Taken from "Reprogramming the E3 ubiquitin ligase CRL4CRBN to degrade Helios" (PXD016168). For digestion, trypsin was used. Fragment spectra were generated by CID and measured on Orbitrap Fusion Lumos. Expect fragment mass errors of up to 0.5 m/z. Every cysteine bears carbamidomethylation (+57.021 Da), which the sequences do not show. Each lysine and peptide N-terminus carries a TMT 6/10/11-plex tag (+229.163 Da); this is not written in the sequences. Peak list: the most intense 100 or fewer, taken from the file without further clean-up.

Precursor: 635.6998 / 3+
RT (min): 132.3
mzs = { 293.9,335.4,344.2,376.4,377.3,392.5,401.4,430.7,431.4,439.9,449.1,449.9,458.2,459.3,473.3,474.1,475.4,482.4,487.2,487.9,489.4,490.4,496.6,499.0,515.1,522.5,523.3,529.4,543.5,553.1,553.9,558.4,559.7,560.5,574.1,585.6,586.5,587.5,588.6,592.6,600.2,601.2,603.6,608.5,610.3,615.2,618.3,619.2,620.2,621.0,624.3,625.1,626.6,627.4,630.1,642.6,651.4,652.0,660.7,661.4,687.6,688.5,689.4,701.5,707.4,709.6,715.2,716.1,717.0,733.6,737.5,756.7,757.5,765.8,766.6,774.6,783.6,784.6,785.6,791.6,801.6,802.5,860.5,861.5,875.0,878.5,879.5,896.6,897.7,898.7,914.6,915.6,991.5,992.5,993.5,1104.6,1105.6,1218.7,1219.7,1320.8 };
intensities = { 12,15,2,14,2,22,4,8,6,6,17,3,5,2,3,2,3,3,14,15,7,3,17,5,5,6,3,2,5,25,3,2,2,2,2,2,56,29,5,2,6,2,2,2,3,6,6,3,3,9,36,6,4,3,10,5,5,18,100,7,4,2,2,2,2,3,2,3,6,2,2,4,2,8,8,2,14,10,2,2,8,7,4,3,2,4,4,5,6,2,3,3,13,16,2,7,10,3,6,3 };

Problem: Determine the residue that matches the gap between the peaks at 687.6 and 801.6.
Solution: Subtraction gives 114.0, which matches the residue mass of asparagine (N) (114.0).

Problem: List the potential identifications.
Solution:
  DQFGNSIINTPLK: almost certain

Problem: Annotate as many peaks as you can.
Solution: y(3)++ (293.9); y(1) (376.4); y(1) 13C (377.3); b(6)-H2O++ (430.7); y(6)-H2O++ (449.1); b(2) (473.3); b(7)-H2O++ (487.2); y(2) (489.4); y(2) 13C (490.4); b(7)++ (496.6); b(8)++ (553.1); y(3) (586.5); y(9)++ (615.2); precursor-H2O+++ (630.1); b(10)++ (660.7); y(4) (687.6); y(4) 13C (688.5); y(11)++ (717.0); y(5)-H2O (783.6); b(5) (791.6); y(5) (801.6); b(6) (878.5); y(6) (914.6); b(7) (991.5); b(8) (1104.6); b(9) (1218.7)

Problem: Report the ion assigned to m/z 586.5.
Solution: That peak, m/z 586.5, is y(3): the last 3 residues (PLK), charge 1+.

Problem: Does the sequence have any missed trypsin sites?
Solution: No site was missed.

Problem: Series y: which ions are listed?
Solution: y1, y2, y3, y4, y5, y6, y9 and y11.

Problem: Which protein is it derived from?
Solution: Sentrin-specific protease 6 (SENP6, Q9GZR1), residues 407 to 419.